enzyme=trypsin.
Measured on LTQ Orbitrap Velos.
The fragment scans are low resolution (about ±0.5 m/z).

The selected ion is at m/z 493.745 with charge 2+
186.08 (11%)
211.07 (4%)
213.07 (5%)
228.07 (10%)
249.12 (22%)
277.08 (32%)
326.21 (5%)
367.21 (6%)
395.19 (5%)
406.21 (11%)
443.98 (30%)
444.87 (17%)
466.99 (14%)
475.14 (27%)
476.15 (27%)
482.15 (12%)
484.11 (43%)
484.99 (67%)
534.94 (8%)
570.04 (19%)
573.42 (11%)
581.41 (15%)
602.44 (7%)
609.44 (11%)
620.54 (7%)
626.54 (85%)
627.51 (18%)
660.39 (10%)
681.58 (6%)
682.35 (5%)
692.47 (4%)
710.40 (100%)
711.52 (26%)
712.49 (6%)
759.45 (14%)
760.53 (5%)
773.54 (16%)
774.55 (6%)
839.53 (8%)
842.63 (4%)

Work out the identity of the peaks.
y2-H2O = 186.08; a2 = 249.12; b2 = 277.08; y3 = 367.21; b3 = 406.21; precursor-H2O++ = 484.99; y5 = 581.41; b5-H2O = 602.44; b5 = 620.54; y6-H2O = 692.47; y6 = 710.40; y6 iso1 = 711.52; y7 = 839.53

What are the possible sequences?
FEETLYGK [very strong]

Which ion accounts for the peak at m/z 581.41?
The identity of the m/z 581.41 peak is y5: the last 5 residues (TLYGK), charge 1+.